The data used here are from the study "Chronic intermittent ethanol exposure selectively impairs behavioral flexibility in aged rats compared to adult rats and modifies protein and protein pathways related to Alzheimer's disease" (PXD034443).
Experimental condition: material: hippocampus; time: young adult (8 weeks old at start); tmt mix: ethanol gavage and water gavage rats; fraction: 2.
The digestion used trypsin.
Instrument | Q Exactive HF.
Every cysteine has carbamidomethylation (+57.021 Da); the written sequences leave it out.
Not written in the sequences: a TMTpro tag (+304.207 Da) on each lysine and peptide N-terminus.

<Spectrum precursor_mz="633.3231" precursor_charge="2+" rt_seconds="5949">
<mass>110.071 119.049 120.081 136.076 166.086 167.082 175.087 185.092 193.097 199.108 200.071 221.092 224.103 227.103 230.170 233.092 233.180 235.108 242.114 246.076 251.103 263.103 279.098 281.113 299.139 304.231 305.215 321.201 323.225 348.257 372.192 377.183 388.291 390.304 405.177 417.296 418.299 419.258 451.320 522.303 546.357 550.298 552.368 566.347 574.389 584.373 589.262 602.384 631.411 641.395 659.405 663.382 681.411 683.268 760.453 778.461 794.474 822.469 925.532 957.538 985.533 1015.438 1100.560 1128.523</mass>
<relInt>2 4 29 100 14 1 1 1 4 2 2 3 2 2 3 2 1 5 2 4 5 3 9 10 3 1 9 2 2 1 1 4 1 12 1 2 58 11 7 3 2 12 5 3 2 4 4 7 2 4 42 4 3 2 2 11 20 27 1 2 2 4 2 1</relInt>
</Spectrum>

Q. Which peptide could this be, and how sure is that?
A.
1) LPSGYYDF (99%)

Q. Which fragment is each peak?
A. 120.081 -> imm. F | 136.076 -> imm. Y | 166.086 -> y1 | 167.082 -> internal PS-H2O | 185.092 -> internal PS | 193.097 -> internal GY-CO | 221.092 -> internal GY | 224.103 -> internal PSG-H2O | 242.114 -> internal PSG | 251.103 -> internal YD-CO | 263.103 -> y2-H2O | 279.098 -> internal YD | 281.113 -> y2 | 305.215 -> whole tag | 390.304 -> a1 | 405.177 -> internal PSGY | 418.299 -> b1 | 574.389 -> a3 | 584.373 -> b3-H2O | 602.384 -> b3 | 631.411 -> a4 | 641.395 -> b4-H2O | 659.405 -> b4 | 683.268 -> internal PSGYYD | 794.474 -> a5 | 822.469 -> b5 | 957.538 -> a6 | 985.533 -> b6 | 1100.560 -> b7

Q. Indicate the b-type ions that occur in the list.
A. b1, b3, b4, b5, b6 and b7.

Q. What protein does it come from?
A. Dolichyl-diphosphooligosaccharide--protein glycosyltransferase subunit 2 (Rpn2, P25235), residues 341 to 348.

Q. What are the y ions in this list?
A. y1 and y2.

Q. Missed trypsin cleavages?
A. Missed sites: 0.